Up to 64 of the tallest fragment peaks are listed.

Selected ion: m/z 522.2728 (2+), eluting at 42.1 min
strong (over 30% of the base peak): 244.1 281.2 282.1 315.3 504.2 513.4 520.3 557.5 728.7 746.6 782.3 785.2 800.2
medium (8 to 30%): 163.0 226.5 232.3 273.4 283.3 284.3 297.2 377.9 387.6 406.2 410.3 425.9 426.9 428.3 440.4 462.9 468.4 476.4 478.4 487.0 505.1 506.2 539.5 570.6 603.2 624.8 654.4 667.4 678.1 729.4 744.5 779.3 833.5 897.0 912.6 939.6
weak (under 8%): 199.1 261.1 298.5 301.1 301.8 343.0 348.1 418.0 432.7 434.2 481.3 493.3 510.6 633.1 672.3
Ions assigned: 244.1 -> y2 +PK, 315.3 -> y3 +A, 428.3 -> y4 +I, 557.5 -> y5 +E, 672.3 -> y6 +D, 487.0 -> b4, 729.4 -> b6 +EI, 800.2 -> b7 +A, 782.3 -> b7-H2O, 410.3 -> y7++ or y4-H2O, 513.4 -> precursor-H2O++
Proposed peptide: [-17.0265]-QLFDEIAPK (very high, 99%)
Formula: C49H74N10O15 | Precursor error: -2.4 ppm | Share of listed intensity explained: 28% | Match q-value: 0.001 | Source protein: Large ribosomal subunit protein bL17 (rplQ, A0A1F2PMC4) | Residues whose order the peaks leave open: Q1-F3, P8-K9

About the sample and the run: The study covers Acetobacterium wieringae and Anaerotignum neopropionicum DSM 3847. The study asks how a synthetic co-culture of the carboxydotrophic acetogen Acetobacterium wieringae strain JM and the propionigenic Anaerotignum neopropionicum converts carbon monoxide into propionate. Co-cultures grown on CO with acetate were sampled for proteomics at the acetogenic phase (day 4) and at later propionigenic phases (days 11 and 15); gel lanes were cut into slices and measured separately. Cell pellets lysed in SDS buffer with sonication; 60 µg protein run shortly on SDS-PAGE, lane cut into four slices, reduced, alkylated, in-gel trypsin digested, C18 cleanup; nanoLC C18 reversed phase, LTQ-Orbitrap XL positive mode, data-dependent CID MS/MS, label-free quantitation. Sample conditions: strain: Acetobacterium wieringae strain JM + Anaerotignum neopropionicum DSM 3847; material: cell pellet; treatment: carbon monoxide with 20 mM acetate; medium: basal medium with 1 mM formate, 0.1 g/L yeast extract, 20 mM acetate, CO/N2/CO2 (50:30:20) headspace; time: day 15; extract: SDS lysate, in-gel trypsin digest; fraction: gel slice 4. Protease: trypsin. The technique used to fragment the peptides was CID. Fragment m/z values are accurate only to about 0.5.